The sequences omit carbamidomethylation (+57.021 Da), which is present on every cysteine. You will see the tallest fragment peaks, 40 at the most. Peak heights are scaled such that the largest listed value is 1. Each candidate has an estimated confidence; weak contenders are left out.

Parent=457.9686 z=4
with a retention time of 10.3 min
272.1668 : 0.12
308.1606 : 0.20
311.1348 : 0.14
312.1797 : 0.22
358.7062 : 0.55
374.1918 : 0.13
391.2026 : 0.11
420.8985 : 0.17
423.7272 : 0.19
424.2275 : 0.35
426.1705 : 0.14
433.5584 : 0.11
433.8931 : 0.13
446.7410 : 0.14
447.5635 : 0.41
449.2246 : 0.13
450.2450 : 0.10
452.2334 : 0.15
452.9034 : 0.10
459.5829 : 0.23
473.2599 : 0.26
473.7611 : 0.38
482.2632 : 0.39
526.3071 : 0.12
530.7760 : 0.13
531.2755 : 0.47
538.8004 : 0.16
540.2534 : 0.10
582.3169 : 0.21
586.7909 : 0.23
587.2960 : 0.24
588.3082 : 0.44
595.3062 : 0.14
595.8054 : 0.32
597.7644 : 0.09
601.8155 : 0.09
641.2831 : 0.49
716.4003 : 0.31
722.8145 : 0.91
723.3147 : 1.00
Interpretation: TVAIYSDEDRTHEHR (0.90)
Mods: none; Elemental formula: C76H117N25O28; Mass error: -2.6 ppm; Cleavages seen: 5 of 14; Measured neutral mass: 1827.845 Da
Fragment ions: 312.18 (y2+) | 540.25 (y8++) | 597.76 (y9++) | 641.28 (y10++) | 722.81 (y11++) | 723.31 (y11++ M+1)

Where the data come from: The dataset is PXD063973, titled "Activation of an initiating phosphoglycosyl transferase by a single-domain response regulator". The material is from Myxococcus xanthus DK 1622. The study asks how the phosphorylated single-domain response regulator EpsW activates exopolysaccharide biosynthesis in Myxococcus xanthus. It compares whole-cell proteomes of an epsW deletion mutant and wild type, and uses MiniTurbo proximity labelling (mTurbo-EpsW versus an sfGFP-mTurbo control) in wild type, difE and difD difG mutant backgrounds to find EpsW interaction partners. Recorded for this sample: strain: DK1622 background; material: cells. Digest: trypsin. Mass spectrometer Orbitrap Exploris 480, fragmentation HCD.